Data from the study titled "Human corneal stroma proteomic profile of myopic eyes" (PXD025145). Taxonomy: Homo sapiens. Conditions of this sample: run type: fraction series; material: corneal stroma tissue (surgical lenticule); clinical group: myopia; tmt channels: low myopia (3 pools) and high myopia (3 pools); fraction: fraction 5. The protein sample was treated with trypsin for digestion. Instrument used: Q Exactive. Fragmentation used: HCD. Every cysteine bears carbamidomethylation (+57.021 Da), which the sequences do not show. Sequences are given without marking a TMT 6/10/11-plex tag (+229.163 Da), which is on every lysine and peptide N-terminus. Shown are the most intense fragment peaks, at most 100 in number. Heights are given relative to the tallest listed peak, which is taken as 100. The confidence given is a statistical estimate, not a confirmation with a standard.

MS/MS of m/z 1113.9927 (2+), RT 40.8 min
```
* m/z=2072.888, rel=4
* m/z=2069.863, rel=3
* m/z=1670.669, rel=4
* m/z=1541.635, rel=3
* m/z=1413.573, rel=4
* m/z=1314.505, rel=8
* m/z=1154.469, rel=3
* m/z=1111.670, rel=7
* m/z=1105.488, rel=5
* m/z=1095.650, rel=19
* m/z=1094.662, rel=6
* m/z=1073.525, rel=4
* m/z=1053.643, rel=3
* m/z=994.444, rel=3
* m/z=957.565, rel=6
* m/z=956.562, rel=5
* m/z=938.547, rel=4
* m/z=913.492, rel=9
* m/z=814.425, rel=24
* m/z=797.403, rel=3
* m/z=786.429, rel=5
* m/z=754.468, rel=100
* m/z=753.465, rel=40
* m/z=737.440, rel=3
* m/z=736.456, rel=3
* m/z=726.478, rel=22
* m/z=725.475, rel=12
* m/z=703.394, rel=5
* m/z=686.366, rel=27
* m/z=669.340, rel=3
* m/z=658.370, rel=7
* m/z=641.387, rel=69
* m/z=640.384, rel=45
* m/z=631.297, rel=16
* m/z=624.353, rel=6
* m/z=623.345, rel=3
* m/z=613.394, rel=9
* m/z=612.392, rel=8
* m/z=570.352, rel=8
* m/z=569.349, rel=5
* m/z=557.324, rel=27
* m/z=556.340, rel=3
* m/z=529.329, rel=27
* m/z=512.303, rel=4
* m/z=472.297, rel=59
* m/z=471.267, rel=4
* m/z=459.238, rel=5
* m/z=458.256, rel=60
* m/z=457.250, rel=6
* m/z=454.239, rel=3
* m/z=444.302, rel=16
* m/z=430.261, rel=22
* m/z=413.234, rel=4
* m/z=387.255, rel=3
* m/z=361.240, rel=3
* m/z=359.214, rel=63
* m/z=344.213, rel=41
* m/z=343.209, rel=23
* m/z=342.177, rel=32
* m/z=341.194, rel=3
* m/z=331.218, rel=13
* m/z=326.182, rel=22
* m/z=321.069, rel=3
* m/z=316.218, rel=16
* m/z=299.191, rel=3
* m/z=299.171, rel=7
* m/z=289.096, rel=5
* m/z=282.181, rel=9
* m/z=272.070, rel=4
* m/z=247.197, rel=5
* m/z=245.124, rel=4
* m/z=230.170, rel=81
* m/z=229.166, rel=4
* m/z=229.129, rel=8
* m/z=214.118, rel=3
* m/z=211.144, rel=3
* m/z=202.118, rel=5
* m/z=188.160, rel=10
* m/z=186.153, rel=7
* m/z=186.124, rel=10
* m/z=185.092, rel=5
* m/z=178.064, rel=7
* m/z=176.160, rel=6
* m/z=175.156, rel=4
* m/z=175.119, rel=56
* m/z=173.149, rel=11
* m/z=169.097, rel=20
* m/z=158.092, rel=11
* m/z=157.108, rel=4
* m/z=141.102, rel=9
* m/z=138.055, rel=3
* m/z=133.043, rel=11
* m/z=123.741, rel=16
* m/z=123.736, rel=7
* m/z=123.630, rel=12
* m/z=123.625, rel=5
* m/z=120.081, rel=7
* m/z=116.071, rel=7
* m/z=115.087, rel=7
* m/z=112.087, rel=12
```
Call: NNVEQVCCSFECQPAR
Match probability: 0.99
PTMs: only the fixed ones | Monoisotopic mass: 2225.9819 Da | Mass error: -5.0 ppm | Share of listed intensity explained: 41% | Backbone bonds with an ion: 12 of 15 | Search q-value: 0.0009 | Taxon: Homo sapiens | Observed mass: 2225.971 Da | Order not shown by the fragments: S9-E11, P14-A15
Matched peaks: 175.119: y1; 343.209: y3; 471.267: y4; 631.297: y5; 994.444: y8; 1154.469: y9; 1314.505: y10; 1413.573: y11; 1541.635: y12; 1670.669: y13; 344.213: b1; 458.256: b2; 557.324: b3; 686.366: b4; 814.425: b5; 913.492: b6; 1073.525: b7; 157.108: y1-H2O; 158.092: y1-NH3; 229.129: y2-NH3; 326.182: y3-NH3; 454.239: y4-NH3; 669.340: b4-NH3; 797.403: b5-NH3; 316.218: a1; 430.261: a2; 529.329: a3; 658.370: a4; 786.429: a5; 1105.488: parent-NH3(2+); 112.087: imm R-NH3; 120.081: imm F; 133.043: imm C(cam); 230.170: tag ion